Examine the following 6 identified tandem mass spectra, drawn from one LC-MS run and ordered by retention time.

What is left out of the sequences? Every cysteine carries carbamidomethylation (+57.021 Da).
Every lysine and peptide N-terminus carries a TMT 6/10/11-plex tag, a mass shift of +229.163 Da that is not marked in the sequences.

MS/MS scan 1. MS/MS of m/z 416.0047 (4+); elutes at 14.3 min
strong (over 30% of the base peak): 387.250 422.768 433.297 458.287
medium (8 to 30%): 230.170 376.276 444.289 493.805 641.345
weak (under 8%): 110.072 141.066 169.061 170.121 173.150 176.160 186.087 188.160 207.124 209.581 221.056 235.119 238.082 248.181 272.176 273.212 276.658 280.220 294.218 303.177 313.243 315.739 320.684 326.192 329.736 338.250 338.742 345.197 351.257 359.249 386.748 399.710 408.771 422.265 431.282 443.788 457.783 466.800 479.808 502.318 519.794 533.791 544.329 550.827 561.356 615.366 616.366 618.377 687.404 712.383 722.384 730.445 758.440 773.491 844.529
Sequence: KADAAANQGK
Certainty: 99%
Competing matches: none
Matched peaks: 186.087 internal-AN, 230.170 cleaved tag, 294.218 b1 2+, 329.736 b2 2+, 359.249 y1-NH3, 376.276 y1, 387.250 b3 2+, 422.768 b4 2+, 433.297 y2, 458.287 b5 2+, 493.805 b6 2+, 544.329 y3-NH3, 550.827 b7 2+, 561.356 y3, 773.491 b3, 844.529 b4

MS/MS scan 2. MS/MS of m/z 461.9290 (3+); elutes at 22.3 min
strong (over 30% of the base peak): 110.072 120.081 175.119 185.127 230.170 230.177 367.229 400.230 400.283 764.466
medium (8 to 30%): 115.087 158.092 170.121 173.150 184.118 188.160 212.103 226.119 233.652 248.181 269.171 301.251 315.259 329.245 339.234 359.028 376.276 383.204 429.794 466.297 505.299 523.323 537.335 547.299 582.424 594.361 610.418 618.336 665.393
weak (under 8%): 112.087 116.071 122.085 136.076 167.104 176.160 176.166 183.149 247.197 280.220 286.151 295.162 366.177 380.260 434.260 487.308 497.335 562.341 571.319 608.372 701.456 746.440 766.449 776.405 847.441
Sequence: HVAAGTAFPQR
Certainty: 99%
Competing matches: none
Matched peaks: 110.072 immonium H, 112.087 immonium R-NH3, 120.081 immonium F, 158.092 y1-NH3, 175.119 y1, 184.118 b1 2+, 226.119 internal-PQ, 230.170 cleaved tag, 233.652 b2 2+, 269.171 b3 2+, 286.151 y2-NH3, 339.234 a1, 367.229 b1, 383.204 y3-NH3, 400.230 y3, 466.297 b2, 537.335 b3, 547.299 y4, 608.372 b4, 618.336 y5, 665.393 b5, 776.405 y7, 847.441 y8

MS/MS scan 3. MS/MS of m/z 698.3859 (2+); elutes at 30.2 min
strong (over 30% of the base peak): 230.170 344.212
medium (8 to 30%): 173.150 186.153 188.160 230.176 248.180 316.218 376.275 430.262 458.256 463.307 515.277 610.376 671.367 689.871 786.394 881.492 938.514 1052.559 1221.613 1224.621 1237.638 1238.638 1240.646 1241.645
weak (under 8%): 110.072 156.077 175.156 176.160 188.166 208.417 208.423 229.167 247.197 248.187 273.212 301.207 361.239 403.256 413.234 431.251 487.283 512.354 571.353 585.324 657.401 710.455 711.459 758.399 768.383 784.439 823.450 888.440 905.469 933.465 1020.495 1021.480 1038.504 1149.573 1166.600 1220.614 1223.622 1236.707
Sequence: NNGPSSFSK
Certainty: 99%
Competing matches: none
Matched peaks: 230.170 cleaved tag, 316.218 a1, 344.212 b1, 376.275 y1, 430.262 a2, 458.256 b2, 463.307 y2, 487.283 a3, 515.277 b3, 610.376 y3, 689.871 parent-NH3 2+, 758.399 a6, 768.383 b6-H2O, 784.439 y5, 786.394 b6, 881.492 y6, 905.469 a7, 933.465 b7, 938.514 y7, 1020.495 b8, 1052.559 y8

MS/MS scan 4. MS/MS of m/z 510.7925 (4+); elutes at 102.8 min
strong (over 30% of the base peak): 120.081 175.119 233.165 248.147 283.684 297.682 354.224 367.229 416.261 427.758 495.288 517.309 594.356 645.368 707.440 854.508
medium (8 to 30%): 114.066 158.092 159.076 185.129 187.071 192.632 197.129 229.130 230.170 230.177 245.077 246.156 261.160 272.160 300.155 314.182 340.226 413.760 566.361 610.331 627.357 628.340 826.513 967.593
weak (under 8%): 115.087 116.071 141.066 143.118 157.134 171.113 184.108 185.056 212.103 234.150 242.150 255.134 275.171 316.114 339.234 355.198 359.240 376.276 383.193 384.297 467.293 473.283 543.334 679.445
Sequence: HQVLFIADEIQTGLAR
Certainty: 99%
Competing matches: none
Matched peaks: 120.081 immonium F, 141.066 internal-TG-H2O, 143.118 internal-GL-CO, 157.134 internal-IA-CO, 158.092 y1-NH3, 159.076 internal-TG, 171.113 internal-GL, 175.119 y1, 185.129 internal-IA, 187.071 internal-AD, 229.130 y2-NH3, 230.170 cleaved tag, 233.165 internal-LF-CO, 242.150 internal-IQ, 245.077 internal-DE, 246.156 y2, 248.147 b2 2+, 261.160 internal-LF, 272.160 internal-TGL, 297.682 b3 2+, 300.155 internal-IAD, 314.182 y6-H2O 2+, 316.114 internal-ADE, 339.234 a1, 354.224 b4 2+, 359.240 y3, 367.229 b1, 416.261 y4, 427.758 b5 2+, 467.293 a2, 495.288 b2, 517.309 y5, 566.361 a3, 594.356 b3, 627.357 y6-H2O, 628.340 y6-NH3, 645.368 y6, 679.445 a4, 707.440 b4, 826.513 a5, 854.508 b5, 967.593 b6

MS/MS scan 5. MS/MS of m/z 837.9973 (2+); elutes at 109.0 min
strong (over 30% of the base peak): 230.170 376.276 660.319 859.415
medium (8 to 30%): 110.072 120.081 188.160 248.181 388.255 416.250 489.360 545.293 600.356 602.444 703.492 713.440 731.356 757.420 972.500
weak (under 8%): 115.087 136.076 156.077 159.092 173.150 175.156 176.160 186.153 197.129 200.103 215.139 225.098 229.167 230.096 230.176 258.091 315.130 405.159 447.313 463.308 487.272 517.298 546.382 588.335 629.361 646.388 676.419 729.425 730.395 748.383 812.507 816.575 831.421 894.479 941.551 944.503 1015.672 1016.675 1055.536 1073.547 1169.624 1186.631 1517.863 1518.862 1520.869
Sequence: WEDAQITLLK
Certainty: 99%
Competing matches: none
Matched peaks: 159.092 immonium W, 197.129 internal-IT-H2O, 200.103 internal-AQ, 215.139 internal-IT, 230.170 cleaved tag, 315.130 internal-DAQ, 376.276 y1, 388.255 a1, 416.250 b1, 489.360 y2, 517.298 a2, 545.293 b2, 602.444 y3, 660.319 b3, 703.492 y4, 731.356 b4, 816.575 y5, 831.421 a5, 859.415 b5, 944.503 a6, 972.500 b6, 1015.672 y7, 1016.675 y7 iso1, 1055.536 b7-H2O, 1073.547 b7, 1186.631 b8

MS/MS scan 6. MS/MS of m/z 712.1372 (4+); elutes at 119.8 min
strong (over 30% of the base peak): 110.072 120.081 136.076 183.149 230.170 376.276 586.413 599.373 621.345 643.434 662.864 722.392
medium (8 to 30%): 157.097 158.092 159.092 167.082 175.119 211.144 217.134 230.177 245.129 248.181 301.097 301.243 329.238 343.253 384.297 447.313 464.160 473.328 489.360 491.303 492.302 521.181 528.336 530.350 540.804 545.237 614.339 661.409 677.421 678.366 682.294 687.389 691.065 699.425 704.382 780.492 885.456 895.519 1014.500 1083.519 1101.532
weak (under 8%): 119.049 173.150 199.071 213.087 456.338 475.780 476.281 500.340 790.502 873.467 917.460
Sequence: VYETYESPLPIPFGQDHGPLK
Certainty: 99%
Competing matches: none
Matched peaks: 110.072 immonium H, 120.081 immonium F, 136.076 immonium Y, 183.149 internal-PL-CO, 211.144 internal-PL, 217.134 internal-PF-CO, 230.170 cleaved tag, 245.129 internal-PF, 301.243 a1, 329.238 b1, 376.276 y1, 489.360 y2, 492.302 b2, 540.804 y8 2+, 545.237 internal-PFGQD, 586.413 y3, 614.339 y9 2+, 621.345 b3, 643.434 y4, 662.864 y10 2+, 682.294 internal-PFGQDH, 704.382 b4-H2O, 722.392 b4, 780.492 y5, 885.456 b5, 895.519 y6, 1014.500 b6, 1083.519 b7-H2O, 1101.532 b7

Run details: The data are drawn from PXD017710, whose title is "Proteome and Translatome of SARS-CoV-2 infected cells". In terms of species, the sample is from Homo sapiens. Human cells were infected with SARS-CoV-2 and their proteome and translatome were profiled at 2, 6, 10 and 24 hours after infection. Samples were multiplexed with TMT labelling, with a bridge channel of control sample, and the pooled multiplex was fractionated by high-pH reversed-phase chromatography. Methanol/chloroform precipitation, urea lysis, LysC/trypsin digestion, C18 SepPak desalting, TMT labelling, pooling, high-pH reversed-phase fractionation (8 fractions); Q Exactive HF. Recorded for this sample: run type: fraction series; material: cells; fraction: 5. Protease used: trypsin. Spectra from Q Exactive HF, fragmentation method HCD.